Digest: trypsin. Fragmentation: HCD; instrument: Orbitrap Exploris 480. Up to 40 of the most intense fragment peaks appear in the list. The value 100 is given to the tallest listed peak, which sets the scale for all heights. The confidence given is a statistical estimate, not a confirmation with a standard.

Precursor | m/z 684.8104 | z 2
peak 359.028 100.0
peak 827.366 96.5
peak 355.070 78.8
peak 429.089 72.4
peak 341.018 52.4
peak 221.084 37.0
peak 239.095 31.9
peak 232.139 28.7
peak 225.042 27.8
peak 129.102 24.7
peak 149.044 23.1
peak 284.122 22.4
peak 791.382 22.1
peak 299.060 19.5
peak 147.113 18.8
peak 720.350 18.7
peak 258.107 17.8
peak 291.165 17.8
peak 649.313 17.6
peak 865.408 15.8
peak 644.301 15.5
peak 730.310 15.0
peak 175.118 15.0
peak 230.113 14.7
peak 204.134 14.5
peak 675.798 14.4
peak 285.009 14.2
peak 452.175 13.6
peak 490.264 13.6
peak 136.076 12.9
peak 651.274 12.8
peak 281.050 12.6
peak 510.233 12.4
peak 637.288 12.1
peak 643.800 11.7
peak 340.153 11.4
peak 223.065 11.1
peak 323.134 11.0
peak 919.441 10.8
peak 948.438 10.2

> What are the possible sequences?
QEVM[+15.9949]DLM[+15.9949]AQSGK [0.99]

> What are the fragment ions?
129.102 [y1-H2O], 147.113 [y1], 204.134 [y2], 230.113 [a2], 258.107 [b2], 291.165 [y3], 340.153 [b3-NH3], 490.264 [y5], 637.288 [y6], 675.798 [parent-H2O 2+], 865.408 [y8], 948.438 [y9-CH4SO]

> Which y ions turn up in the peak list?
y1, y2, y3, y5, y6 and y8.

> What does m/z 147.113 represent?
The ion observed at m/z 147.113 is y1. It represents the last residue (K), charge 1+.

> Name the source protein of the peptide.
(thale cress) hypothetical protein (AT9943_LOCUS8909, A0A7G2EFF7), residues 295 to 306 (not unique: other genes encoding it, 6).